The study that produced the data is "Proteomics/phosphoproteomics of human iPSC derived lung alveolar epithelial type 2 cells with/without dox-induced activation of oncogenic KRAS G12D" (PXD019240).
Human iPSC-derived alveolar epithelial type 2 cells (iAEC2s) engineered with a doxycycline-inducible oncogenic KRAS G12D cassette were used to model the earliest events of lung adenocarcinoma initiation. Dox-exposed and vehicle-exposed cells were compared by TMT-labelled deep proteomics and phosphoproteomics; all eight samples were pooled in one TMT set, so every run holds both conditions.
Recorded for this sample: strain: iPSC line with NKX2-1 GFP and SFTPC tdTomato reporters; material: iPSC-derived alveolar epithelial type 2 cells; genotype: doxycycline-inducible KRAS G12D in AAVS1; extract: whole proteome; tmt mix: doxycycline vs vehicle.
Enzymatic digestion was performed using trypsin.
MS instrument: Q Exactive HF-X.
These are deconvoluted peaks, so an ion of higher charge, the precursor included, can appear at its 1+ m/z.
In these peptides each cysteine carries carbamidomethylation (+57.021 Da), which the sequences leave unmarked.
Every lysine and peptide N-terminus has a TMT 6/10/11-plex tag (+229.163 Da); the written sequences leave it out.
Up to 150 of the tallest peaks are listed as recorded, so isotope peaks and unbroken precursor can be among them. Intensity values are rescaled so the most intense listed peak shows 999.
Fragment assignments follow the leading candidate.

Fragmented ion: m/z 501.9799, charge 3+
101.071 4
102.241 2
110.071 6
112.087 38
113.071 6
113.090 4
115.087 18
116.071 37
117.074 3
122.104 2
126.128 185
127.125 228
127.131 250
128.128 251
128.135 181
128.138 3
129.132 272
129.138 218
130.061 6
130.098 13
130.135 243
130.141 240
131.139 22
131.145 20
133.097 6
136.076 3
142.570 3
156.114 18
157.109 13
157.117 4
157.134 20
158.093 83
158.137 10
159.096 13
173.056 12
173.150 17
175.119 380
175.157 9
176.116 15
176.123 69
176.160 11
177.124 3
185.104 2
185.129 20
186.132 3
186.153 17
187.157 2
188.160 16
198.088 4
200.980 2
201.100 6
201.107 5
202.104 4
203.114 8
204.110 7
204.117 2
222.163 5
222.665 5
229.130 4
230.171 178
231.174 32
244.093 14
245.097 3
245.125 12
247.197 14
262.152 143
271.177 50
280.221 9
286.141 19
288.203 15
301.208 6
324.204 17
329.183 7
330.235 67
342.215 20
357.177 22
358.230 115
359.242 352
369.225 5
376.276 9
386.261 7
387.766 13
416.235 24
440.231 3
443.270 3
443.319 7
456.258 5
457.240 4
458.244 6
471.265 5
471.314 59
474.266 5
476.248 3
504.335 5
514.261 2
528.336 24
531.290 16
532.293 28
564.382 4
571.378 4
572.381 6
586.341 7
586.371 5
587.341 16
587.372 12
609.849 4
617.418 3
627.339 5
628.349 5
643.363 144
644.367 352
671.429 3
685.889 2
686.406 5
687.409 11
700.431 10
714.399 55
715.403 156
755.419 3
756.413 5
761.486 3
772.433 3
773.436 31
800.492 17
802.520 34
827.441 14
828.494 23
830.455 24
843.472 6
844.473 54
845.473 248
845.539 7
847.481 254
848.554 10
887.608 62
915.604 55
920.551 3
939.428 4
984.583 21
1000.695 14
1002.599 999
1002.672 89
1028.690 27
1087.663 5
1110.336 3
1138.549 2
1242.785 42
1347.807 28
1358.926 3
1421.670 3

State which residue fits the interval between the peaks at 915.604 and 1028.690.
Here the gap is 113.086, a match for leucine or isoleucine (L/I) with its residue mass of 113.084.

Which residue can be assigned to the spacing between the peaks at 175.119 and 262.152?
The residue matching the gap of 87.033 is serine (S), residue mass 87.032.

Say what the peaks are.
- y1+ +R, 175.119
- y2+ +S, 262.152
- y4+ +VD, 476.248
- b3+ +KTN, 802.520
- b4+ +L, 915.604
- b5+ +I, 1028.690
- b6++ +V, 564.382
- b7+ +D, 1242.785
- y1-H2O+, 157.109
- y1-NH3+, 158.093
- y2-NH3+, 245.125
- a4+, 887.608
- a5+, 1000.695
- imm. R-NH3, 112.087
- tag ion, 230.171
- reporter ion, 126.128
- reporter ion, 127.125
- reporter ion, 127.131
- reporter ion, 128.128
- reporter ion, 128.135
- reporter ion, 128.138
- reporter ion, 129.132
- reporter ion, 129.138
- reporter ion, 130.135
- reporter ion, 130.141
- reporter ion, 131.139
- reporter ion, 131.145
- imm. R-NH3 iso1, 113.090
- y1-NH3+ iso1, 159.096
- y1+ iso1, 176.123
- y1+ iso2, 177.124
- tag ion iso1, 231.174

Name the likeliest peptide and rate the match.
KTNLIVDSR (0.99)

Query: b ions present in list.
b3, b4, b5, b6 and b7.

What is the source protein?
TRAF-interacting protein with FHA domain-containing protein A (TIFA, Q96CG3), residues 93 to 101.

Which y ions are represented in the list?
y1, y2 and y4.

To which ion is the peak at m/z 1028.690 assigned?
The signal at m/z 1028.690 is annotated b5+: the first 5 residues (KTNLI), charge 1+.